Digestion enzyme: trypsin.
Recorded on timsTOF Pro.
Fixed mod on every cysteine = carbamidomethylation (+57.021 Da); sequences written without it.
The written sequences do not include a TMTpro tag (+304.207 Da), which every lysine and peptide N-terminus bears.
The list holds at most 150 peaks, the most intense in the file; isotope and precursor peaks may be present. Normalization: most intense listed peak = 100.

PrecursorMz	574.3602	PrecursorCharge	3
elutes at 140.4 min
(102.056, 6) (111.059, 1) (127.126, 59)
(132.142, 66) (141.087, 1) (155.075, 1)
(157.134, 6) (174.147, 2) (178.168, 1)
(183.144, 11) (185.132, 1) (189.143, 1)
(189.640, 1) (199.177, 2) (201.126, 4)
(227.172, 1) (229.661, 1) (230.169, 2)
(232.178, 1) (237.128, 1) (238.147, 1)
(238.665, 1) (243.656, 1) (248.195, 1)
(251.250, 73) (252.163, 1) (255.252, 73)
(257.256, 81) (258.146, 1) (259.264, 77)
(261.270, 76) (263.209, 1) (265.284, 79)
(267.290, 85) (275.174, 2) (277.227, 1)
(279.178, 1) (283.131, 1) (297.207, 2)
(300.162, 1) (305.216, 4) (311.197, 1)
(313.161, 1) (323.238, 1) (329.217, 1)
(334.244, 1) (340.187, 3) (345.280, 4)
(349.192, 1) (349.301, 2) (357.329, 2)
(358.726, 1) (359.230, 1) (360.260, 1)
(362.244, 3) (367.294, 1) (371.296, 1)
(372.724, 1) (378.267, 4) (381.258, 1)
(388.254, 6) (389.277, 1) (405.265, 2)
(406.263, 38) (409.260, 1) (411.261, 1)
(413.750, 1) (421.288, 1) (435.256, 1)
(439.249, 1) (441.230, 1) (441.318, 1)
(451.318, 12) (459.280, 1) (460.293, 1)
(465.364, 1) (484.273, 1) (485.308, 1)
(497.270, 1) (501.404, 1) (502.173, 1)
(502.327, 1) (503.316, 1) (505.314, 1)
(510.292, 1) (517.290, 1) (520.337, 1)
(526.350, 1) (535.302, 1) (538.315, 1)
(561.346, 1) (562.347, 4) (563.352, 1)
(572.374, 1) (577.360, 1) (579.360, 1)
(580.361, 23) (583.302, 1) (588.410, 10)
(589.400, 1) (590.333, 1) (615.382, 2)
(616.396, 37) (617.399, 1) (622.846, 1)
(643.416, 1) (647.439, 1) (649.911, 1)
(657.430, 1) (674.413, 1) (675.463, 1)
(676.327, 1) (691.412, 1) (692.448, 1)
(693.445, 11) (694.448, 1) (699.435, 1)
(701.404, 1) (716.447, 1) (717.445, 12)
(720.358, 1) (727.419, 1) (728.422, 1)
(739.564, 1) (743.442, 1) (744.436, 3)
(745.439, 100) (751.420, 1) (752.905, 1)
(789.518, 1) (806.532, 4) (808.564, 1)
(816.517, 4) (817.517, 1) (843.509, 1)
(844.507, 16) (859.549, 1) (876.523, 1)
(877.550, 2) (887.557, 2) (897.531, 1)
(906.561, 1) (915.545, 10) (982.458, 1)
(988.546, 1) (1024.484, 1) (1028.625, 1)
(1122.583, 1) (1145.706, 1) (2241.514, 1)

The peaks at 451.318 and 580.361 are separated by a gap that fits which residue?
Delta = 129.043; match: glutamate (E) (residue mass 129.043).

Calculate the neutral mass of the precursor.
1720.059 Da, where the mass equals 3 times (m/z − 1.00728).

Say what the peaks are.
451.318	y1
580.361	y2
693.445	y3
806.532	y4
406.263	b1
503.316	b2
616.396	b3
745.439	b4
844.507	b5
915.545	b6
1028.625	b7
562.347	y2-H2O
859.549	y5-H2O
485.308	b2-H2O
897.531	b6-H2O
378.267	a1
717.445	a4
816.517	a5
340.187	int(PLE)
510.292	int(PLEVA)
102.056	imm E
305.216	intact tag
127.126	reporter
132.142	reporter
563.352	y2-H2O 13C
617.399	b3 13C
694.448	y3 13C
817.517	a5 13C

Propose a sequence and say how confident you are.
1. TPLEVALLEK, near certain, 99%

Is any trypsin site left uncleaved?
No missed sites.

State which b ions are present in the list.
b1, b2, b3, b4, b5, b6 and b7.